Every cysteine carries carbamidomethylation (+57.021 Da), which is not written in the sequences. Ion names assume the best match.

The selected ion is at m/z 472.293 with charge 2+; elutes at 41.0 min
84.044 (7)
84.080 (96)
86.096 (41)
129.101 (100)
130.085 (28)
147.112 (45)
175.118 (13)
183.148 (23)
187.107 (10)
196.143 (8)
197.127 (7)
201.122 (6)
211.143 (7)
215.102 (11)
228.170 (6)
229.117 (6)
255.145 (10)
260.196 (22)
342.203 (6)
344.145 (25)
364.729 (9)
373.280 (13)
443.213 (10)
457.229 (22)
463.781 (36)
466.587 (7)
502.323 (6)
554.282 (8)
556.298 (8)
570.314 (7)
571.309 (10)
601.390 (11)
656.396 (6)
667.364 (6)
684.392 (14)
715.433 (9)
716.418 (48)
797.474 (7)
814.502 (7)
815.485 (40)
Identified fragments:
Imm-E-H2O: 84.044
Imm-K-NH3: 84.080
Imm-L/I: 86.096
y1-H2O: 129.101
y1-NH3: 130.085
y1: 147.112
y2: 260.196
y3: 373.280
int. EALE: 443.213
p-NH3 2+: 463.781
y4: 502.323
b5-NH3: 554.282
b5: 571.309
a6: 656.396
b6-NH3: 667.364
b6: 684.392
b7: 797.474
y7: 815.485
Sequence: KEALELLK [favoured]; alternatively KAIEELLK [outside chance]

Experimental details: Digested with trypsin. Instrument of acquisition: Orbitrap Fusion Lumos.